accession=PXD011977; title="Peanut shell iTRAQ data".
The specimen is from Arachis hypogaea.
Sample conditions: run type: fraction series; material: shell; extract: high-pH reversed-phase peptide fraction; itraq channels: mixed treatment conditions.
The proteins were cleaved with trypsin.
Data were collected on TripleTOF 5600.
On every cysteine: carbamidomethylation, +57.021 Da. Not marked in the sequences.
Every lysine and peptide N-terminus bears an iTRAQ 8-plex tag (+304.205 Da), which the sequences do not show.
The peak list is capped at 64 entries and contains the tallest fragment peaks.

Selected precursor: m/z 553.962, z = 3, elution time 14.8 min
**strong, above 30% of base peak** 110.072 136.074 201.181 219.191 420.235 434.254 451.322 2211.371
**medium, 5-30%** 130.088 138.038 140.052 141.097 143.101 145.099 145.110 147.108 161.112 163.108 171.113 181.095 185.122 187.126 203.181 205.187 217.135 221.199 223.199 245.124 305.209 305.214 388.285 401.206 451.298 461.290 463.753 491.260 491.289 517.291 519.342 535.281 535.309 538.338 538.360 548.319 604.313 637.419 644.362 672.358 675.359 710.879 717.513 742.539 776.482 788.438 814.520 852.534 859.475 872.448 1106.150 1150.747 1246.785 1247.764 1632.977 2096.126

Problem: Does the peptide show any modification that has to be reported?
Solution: Nope.

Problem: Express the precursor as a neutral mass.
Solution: Multiplying (m/z − 1.00728) by 3 gives a neutral mass of 1658.864 Da.

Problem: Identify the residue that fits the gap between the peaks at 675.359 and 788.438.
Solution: The gap is 113.079, which matches leucine or isoleucine (L/I), residue mass 113.084.

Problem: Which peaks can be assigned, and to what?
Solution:
ion	m/z
y(5)	604.313
y(6) +A	675.359
y(7) +I	788.438
y(8) +A	859.475
b(1) +E	434.254
b(2) +T	535.309
b(3) +H	672.358
b(4)++ +E	401.206
b(5) +A	872.448
b(2)-H2O	517.291
a(3)	644.362
Imm-H	110.072
tag ion	305.209

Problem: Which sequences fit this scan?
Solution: ETHEAIAIAMNR (99%)

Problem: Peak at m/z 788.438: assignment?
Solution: The signal at m/z 788.438 corresponds to y(7), namely the last 7 residues (IAIAMNR), charge 1+.

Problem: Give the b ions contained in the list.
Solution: b1, b2, b3, b4 and b5.